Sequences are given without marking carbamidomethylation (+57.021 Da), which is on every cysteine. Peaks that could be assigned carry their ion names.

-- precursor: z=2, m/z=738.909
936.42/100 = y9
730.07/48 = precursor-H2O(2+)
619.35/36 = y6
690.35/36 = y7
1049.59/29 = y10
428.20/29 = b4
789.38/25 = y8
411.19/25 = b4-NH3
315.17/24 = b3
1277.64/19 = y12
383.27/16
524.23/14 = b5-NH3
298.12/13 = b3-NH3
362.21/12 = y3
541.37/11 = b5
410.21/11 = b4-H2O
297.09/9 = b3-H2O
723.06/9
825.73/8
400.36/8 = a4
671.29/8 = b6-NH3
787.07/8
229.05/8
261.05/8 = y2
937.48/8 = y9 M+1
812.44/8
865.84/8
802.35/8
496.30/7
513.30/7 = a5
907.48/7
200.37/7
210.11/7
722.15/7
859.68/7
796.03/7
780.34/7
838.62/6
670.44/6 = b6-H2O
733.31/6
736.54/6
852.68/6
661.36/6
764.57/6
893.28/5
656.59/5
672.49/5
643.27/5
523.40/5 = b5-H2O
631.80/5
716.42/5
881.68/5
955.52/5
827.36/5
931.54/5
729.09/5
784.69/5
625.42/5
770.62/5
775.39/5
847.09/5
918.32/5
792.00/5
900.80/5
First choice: QADLIFVAGTVTNK
Est. probability: 99%
Modified residues: none; Molecular formula: C66H109N17O21; Intensity explained: 65%; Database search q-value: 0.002; Precursor neutral mass: 1475.803 Da; Order not shown by the fragments: Q1-A2, G9-V11, N13-K14

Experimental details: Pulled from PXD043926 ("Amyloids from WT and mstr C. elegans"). The sample is from Caenorhabditis elegans. Experimental condition: strain: N2; genotype: wild type; material: whole worms; time: young adult; extract: amyloid enrichment (water-recovered, NaCl-precipitated insoluble fraction). Protease: trypsin. Acquisition details: instrument Orbitrap Fusion Lumos, fragmentation HCD. Fragment tolerance: 0.5 m/z.